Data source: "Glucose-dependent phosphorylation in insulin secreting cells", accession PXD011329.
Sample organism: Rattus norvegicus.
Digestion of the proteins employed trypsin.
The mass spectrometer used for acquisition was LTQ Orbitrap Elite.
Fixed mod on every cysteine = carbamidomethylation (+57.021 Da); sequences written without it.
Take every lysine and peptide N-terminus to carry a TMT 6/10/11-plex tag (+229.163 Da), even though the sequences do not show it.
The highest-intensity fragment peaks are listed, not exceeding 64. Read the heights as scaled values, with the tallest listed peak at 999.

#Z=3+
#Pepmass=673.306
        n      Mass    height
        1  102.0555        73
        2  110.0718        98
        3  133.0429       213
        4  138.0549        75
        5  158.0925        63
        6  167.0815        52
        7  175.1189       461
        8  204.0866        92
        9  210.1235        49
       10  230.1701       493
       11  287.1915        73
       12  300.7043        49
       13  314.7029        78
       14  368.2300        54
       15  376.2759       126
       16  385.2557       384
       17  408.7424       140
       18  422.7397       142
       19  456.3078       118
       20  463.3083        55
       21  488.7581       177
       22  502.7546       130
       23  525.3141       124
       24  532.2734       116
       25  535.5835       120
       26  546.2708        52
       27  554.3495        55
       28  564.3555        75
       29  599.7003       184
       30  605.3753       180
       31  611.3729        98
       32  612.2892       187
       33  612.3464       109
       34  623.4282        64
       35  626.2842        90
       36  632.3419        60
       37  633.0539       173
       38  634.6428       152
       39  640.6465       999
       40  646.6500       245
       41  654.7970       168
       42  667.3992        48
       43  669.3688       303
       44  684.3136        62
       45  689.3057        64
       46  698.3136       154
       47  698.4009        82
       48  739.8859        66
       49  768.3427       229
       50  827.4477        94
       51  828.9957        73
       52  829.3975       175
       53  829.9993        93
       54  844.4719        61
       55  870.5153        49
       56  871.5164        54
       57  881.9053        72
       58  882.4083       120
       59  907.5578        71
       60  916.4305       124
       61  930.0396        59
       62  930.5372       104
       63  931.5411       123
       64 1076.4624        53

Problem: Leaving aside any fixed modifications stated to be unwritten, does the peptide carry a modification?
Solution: Modified: yes (phosphorylation on S12).

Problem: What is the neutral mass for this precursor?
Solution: 2016.896 Da, the result of (m/z minus 1.00728) times 3.

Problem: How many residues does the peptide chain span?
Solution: 15 amino acid residues.

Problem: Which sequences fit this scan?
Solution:
1. RLESECSCGSAS[+79.9663]PLR, 99%

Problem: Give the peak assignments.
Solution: p-98^3+ (640.6465) | intact tag (230.1701) | y1 (175.1189) | y3 (385.2557) | y7-98 (669.3688) | b12-98^2+ (768.3427) | Imm-C(cam) (133.0429) | y8-98 (829.3975) | b9^2+ (654.7970) | b10^2+ (698.3136) | b5^2+ (422.7397) | b6^2+ (502.7546) | y9-98 (916.4305) | y5-98 (525.3141) | y6-98 (612.3464) | b3-17 (611.3729) | b5-17 (827.4477) | b8^2+ (626.2842) | b4-17 (698.4009) | b3^2+ (314.7029) | Imm-E (102.0555) | b10-18^2+ (689.3057) | y1-17 (158.0925) | b5 (844.4719) | y3-17 (368.2300) | y10-98 (1076.4624) | b7^2+ (546.2708)

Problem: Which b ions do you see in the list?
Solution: b3, b5, b6, b7, b8, b9 and b10.